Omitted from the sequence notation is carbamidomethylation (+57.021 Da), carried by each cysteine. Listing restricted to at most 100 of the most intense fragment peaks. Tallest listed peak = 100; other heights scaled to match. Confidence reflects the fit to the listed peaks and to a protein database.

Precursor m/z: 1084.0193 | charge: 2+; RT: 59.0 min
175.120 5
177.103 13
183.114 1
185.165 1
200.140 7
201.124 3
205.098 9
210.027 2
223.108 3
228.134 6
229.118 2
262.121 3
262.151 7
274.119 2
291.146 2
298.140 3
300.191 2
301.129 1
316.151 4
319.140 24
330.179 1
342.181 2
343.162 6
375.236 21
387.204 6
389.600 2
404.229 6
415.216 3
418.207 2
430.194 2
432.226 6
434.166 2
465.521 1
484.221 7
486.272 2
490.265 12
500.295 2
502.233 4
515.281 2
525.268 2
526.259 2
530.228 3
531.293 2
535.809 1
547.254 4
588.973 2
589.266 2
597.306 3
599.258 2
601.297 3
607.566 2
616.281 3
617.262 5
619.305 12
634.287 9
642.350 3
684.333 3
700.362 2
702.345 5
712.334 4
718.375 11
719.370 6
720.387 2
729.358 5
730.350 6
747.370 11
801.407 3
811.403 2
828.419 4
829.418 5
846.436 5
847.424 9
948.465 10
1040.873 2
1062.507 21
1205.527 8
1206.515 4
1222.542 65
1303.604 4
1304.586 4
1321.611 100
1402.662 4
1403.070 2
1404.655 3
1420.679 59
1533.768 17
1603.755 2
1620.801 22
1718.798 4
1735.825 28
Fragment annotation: 175.120 (y1), 177.103 (a2), 183.114 (internal-SL-H2O), 200.140 (internal-NI-CO), 201.124 (internal-SL), 205.098 (b2), 228.134 (internal-NI), 229.118 (internal-ID), 262.121 (internal-FN), 262.151 (y2), 291.146 (a3), 298.140 (internal-IDS-H2O), 300.191 (internal-SLV), 301.129 (b3-H2O), 316.151 (internal-IDS), 319.140 (b3), 343.162 (internal-NID), 375.236 (y3), 404.229 (a4), 430.194 (internal-NIDS), 432.226 (b4), 490.265 (y4), 530.228 (b5-NH3), 547.254 (b5), 601.297 (y5-H2O), 616.281 (b6-H2O), 617.262 (b6-NH3), 619.305 (y5), 634.287 (b6), 700.362 (y6-H2O), 718.375 (y6), 719.370 (a7), 729.358 (b7-H2O), 730.350 (b7-NH3), 747.370 (b7), 828.419 (b8-H2O), 829.418 (b8-NH3), 846.436 (b8), 847.424 (y7), 948.465 (y8), 1062.507 (y9), 1205.527 (y10-NH3), 1222.542 (y10), 1303.604 (b12-NH3), 1304.586 (y11-NH3), 1321.611 (y11), 1402.662 (y12-H2O), 1420.679 (y12), 1533.768 (y13), 1603.755 (y14-NH3), 1620.801 (y14), 1718.798 (y15-NH3), 1735.825 (y15)
Plausible peptides: {"GFNIDSLVVCNTEVEDLSR": "99%"}
Modifications: only the fixed ones | Bonds covered: 17 of 18 | Source protein: ACT domain-containing protein (FUG_LOCUS356271, A0A2H3FG69) | Protein positions: 102-120 | Precursor neutral mass: 2166.024 Da | Order taken from the database: G1-F2

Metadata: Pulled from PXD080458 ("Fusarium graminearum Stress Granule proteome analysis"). Source organism: Fusarium graminearum. Sample conditions: extract: stress granule-enriched fraction. Protein cleavage by trypsin. Spectrometer: Q Exactive.